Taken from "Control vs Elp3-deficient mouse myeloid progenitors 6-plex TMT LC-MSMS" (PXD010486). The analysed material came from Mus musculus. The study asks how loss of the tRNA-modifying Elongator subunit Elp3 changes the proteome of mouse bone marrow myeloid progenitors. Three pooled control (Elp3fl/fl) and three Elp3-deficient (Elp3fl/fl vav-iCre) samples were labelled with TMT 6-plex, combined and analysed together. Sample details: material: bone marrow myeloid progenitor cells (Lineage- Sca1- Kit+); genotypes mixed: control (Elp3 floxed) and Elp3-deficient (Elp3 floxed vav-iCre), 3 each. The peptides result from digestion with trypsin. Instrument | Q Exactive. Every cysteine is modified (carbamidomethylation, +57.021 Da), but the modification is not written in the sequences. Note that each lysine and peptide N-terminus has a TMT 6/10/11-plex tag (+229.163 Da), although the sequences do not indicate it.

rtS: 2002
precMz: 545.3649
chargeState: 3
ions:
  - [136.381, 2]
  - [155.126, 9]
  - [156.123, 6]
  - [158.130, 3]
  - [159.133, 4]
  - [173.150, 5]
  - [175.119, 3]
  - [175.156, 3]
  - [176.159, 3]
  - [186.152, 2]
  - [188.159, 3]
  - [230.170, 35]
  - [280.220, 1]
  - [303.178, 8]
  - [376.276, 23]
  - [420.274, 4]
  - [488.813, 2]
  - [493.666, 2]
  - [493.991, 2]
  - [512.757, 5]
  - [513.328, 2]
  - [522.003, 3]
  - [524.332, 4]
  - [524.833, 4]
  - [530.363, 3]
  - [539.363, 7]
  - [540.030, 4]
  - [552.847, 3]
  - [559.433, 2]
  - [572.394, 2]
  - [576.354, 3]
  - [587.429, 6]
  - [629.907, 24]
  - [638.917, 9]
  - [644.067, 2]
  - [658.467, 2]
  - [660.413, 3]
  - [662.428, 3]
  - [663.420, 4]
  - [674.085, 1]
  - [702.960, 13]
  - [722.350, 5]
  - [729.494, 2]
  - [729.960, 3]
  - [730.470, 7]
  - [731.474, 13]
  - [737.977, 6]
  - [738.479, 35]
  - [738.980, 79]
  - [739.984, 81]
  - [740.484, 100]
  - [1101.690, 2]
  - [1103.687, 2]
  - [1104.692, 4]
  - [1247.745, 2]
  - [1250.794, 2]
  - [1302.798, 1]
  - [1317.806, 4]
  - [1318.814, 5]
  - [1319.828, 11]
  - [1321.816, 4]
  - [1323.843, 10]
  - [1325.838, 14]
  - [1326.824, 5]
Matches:
1. KAAGKDK: highly likely
Modifications: only the fixed ones
Chemical formula: C62[13C]16H136N14[15N]4O18
Explained intensity: 18%
Backbone bonds with an ion: 4 of 6
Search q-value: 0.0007
Protein: Non-histone chromosomal protein HMG-14 (Hmgn1, P18608)
Location: 38-44
Observed mass: 1633.073 Da
Residues whose order the peaks leave open: A3-K5
Marked peaks:
- whole tag, 230.170
- b6++, 629.907
- y1, 376.276
- parent-H2O+++, 539.363
- b1, 587.429
- y6++ 13C, 524.833
- y6++, 524.332
- b5++, 572.394
- y5++, 488.813
- a1, 559.433
- b2, 658.467